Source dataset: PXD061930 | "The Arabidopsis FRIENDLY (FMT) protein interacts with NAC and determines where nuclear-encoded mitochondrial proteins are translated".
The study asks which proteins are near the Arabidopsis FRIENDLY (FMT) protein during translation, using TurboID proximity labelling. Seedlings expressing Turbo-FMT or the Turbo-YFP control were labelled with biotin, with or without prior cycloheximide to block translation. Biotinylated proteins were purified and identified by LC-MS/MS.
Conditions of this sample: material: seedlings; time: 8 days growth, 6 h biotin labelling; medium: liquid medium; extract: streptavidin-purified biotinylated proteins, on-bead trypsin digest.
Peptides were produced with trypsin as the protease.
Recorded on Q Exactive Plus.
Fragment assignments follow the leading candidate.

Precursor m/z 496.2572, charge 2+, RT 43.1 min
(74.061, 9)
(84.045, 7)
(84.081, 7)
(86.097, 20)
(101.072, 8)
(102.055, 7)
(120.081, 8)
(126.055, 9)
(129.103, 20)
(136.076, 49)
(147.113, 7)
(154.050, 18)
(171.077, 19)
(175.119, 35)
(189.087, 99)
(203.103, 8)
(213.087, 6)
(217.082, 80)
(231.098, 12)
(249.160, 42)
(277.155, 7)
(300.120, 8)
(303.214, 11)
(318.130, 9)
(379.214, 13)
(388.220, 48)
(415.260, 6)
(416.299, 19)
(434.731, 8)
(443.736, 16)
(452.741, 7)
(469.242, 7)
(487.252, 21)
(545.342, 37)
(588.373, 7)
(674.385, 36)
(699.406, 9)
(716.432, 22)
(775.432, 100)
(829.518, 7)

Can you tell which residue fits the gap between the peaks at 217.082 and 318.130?
The gap amounts to 101.048; the matching residue is threonine (T) at residue mass 101.048.

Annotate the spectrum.
175.12 → y1 +R
303.21 → y2 +K
416.30 → y3 +L
545.34 → y4 +E
674.39 → y5 +E
775.43 → y6 +T
388.22 → y6 2+
452.74 → y7 2+ +E
217.08 → b2 +SE
318.13 → b3 +T
379.21 → y6-H2O 2+
443.74 → y7-H2O 2+
300.12 → b3-H2O
189.09 → a2
487.25 → prec-H2O 2+
203.10 → int. ET-CO
213.09 → int. ET-H2O
231.10 → int. ET
74.06 → immonium T
84.05 → immonium E-H2O
84.08 → immonium K-NH3
86.10 → immonium L/I
102.06 → immonium E

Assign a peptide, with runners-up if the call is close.
SETEELKR
Match confidence: high

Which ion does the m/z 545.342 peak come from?
The annotation at m/z 545.342 is y4, which stands for the last 4 residues (ELKR), charge 1+.

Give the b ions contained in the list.
b2 and b3.

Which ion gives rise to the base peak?
m/z 775.432 is assigned as y6, that is, the last 6 residues (TEELKR), charge 1+.

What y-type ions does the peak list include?
y1, y2, y3, y4, y5, y6 and y7.